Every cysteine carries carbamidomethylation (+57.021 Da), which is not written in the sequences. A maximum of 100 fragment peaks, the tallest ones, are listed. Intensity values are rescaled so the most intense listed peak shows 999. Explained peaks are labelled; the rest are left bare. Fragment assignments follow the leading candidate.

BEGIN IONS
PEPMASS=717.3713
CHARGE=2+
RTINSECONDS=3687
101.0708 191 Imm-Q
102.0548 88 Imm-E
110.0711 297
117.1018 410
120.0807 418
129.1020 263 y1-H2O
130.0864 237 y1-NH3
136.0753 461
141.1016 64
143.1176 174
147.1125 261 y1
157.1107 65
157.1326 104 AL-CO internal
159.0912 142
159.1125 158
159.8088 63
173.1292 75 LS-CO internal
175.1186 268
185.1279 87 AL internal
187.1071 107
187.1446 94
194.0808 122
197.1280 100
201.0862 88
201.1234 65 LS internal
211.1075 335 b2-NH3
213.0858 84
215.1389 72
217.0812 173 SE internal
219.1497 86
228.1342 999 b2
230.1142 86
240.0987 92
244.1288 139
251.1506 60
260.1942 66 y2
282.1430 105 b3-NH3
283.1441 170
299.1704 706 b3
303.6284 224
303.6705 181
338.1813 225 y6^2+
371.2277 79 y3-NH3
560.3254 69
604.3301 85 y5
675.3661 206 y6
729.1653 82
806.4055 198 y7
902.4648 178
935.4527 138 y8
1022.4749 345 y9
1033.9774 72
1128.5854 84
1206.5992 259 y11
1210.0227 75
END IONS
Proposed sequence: VQALSEMASEQLK
Probability correct: 90%
Competing matches: n/a
Mods: none
Share of listed intensity explained: 53%
Cleavages seen: 9 of 12
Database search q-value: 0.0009
Protein match: mRNA export factor GLE1 (GLE1, Q53GS7)
Location: 158-170
Order not fixed by the main ion series: V1-Q2, S9-Q11

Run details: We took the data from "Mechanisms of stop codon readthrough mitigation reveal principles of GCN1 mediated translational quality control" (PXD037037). The study's record names Caenorhabditis elegans and Homo sapiens. enzyme=trypsin. Setup: Q Exactive HF, HCD.